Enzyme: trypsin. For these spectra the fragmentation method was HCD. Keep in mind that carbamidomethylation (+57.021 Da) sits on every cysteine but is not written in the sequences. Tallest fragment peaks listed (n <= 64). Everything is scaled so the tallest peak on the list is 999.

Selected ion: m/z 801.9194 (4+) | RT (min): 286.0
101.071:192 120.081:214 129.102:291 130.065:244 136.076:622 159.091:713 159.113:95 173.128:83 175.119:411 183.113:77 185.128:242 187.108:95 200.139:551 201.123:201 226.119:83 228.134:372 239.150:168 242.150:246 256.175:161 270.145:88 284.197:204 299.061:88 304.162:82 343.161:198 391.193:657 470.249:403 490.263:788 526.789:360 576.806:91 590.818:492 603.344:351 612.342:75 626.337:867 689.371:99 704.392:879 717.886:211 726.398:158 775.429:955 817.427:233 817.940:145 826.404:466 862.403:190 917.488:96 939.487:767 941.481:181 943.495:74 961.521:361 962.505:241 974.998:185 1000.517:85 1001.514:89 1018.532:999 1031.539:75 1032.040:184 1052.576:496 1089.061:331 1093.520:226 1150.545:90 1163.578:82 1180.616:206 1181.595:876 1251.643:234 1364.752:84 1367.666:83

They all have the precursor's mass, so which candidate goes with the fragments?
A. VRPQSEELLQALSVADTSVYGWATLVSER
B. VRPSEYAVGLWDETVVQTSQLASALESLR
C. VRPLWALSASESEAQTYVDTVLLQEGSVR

Answer: A

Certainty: 0.99
Assignments: y1 at 175.119, y2 at 304.162, y3 at 391.193, y4 at 490.263, y5 at 603.344, y6 at 704.392, y7 at 775.429, y8 at 961.521, y9 at 1018.532, y10 at 1181.595, b2 at 256.175, b7 at 826.404, b8 at 939.487, b8++ at 470.249, b9 at 1052.576, b9++ at 526.789, b10 at 1180.616, b10++ at 590.818, b11++ at 626.337, b12 at 1364.752, b13++ at 726.398, y8-H2O at 943.495, y9-H2O at 1000.517, y9-NH3 at 1001.514, y10-H2O at 1163.578, b2-NH3 at 239.150, b2-NH3++ at 120.081, b13-NH3++ at 717.886, internal-SV-CO at 159.113, internal-LS-CO at 173.128, internal-LS-H2O at 183.113, internal-AL at 185.128, internal-SV at 187.108, internal-LS at 201.123, internal-PQ at 226.119, internal-LQ at 242.150, imm Q at 101.071, imm Y at 136.076, imm W at 159.091